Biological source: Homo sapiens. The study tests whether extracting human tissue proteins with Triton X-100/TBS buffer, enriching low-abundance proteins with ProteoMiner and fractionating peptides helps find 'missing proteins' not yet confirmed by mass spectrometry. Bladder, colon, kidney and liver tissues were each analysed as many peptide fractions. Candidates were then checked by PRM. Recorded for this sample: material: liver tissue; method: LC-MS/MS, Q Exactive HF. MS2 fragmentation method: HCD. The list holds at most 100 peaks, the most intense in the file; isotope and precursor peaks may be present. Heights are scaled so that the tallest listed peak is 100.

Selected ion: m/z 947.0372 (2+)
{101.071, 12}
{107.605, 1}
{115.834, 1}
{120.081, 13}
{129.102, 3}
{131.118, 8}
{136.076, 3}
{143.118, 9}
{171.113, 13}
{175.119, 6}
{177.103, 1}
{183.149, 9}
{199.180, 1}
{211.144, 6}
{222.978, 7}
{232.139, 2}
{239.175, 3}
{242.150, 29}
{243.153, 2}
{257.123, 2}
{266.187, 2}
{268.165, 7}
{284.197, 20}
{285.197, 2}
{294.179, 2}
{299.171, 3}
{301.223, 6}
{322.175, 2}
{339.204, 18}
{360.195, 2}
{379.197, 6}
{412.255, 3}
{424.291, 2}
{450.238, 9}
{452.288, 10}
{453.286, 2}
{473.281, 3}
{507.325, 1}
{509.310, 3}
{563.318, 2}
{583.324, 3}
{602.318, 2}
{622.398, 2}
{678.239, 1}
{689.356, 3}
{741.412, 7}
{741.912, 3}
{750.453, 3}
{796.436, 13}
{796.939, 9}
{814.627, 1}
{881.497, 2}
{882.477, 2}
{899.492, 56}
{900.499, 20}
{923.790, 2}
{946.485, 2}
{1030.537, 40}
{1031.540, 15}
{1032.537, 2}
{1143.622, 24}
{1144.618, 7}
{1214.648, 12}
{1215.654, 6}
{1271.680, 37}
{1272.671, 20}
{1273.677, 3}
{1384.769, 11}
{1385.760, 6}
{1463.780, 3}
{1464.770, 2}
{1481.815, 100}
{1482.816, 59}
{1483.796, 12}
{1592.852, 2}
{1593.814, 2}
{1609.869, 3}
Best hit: GLIQPLGAIMPISELQGR
Confidence: 99%
Chemical formula: C84H145N23O24S; Matched intensity: 82%; Backbone bonds with an ion: 15 of 17; Source protein: Flavin-containing monooxygenase 5 (FMO5, P49326); Position in protein: 370-387; Precursor neutral mass: 1892.060 Da; Order not shown by the fragments: G1-L2, P11-I12
Explained peaks: 175.119 y1, 232.139 y2, 360.195 y3, 473.281 y4, 602.318 y5, 689.356 y6, 899.492 y8, 1030.537 y9, 1143.622 y10, 1214.648 y11, 1271.680 y12, 1384.769 y13, 1481.815 y14, 741.412 y14++, 1609.869 y15, 171.113 b2, 284.197 b3, 412.255 b4, 509.310 b5, 622.398 b6, 750.453 b8, 881.497 y8-H2O, 882.477 y8-NH3, 563.318 y10-H2O++, 1592.852 y15-NH3, 796.436 y15-H2O++, 266.187 b3-H2O, 143.118 a2, 183.149 int PL-CO, 211.144 int PL, 242.150 int IQ, 268.165 int PLG, 299.171 int LQG, 339.204 int IQP, 452.288 int LIQP, 583.324 int PLGAIM, 101.071 Imm-Q, 243.153 int IQ isotope, 741.912 y14++ isotope, 796.939 y15-H2O++ isotope, 900.499 y8 isotope, 1031.540 y9 isotope, 1032.537 y9 2nd isotope, 1144.618 y10 isotope, 1215.654 y11 isotope, 1482.816 y14 isotope